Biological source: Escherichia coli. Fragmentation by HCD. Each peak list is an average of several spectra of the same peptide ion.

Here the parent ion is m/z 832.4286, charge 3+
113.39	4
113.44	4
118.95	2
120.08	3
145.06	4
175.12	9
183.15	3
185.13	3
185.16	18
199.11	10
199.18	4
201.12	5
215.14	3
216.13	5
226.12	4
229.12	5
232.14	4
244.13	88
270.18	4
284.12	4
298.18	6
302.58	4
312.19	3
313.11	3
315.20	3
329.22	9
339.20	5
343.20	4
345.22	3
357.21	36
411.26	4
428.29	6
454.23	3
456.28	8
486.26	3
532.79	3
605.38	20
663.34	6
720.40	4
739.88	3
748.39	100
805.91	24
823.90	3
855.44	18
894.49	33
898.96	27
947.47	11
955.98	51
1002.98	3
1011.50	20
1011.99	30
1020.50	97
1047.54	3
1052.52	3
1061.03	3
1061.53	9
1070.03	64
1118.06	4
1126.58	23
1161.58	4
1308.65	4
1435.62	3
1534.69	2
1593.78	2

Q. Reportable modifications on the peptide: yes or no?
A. No modification to report.

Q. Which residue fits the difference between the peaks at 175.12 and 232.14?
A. The spacing comes out at 57.02. That corresponds to glycine (G), residue mass 57.02.

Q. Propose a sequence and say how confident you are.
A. SGVLVENSVDGLFNGMRDFILGR [near certain]

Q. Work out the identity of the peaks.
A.
mz,ion
175.12,y_1 +R
232.14,y_2 +G
345.22,y_3 +L
605.38,y_5 +FI
720.40,y_6 +D
532.79,y_9²⁺ +GMR
663.34,y_11²⁺ +FN
748.39,y_13²⁺ +GL
805.91,y_14²⁺ +D
855.44,y_15²⁺ +V
898.96,y_16²⁺ +S
955.98,y_17²⁺ +N
1020.50,y_18²⁺ +E
1070.03,y_19²⁺ +V
1126.58,y_20²⁺ +L
145.06,b_2 +SG
244.13,b_3 +V
357.21,b_4 +L
456.28,b_5 +V
1047.54,y_9-NH3
1161.58,y_10-NH3
1308.65,y_11-NH3
739.88,y_13-NH3²⁺
1593.78,y_14-NH3
947.47,y_17-NH3²⁺
1011.50,y_18-H2O²⁺
1011.99,y_18-NH3²⁺
1061.03,y_19-H2O²⁺
1061.53,y_19-NH3²⁺
1118.06,y_20-NH3²⁺
226.12,b_3-H2O
339.20,b_4-H2O
216.13,a_3
329.22,a_4
428.29,a_5
201.12,internal VE-CO
229.12,internal VE
270.18,internal GVL
120.08,immonium F

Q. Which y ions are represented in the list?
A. y1, y2, y3, y5, y6, y9, y11, y13, y14, y15, y16, y17, y18, y19 and y20.

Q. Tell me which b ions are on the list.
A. b2, b3, b4 and b5.

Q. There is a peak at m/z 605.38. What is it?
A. m/z 605.38 is y_5: the last 5 residues (FILGR), charge 1+.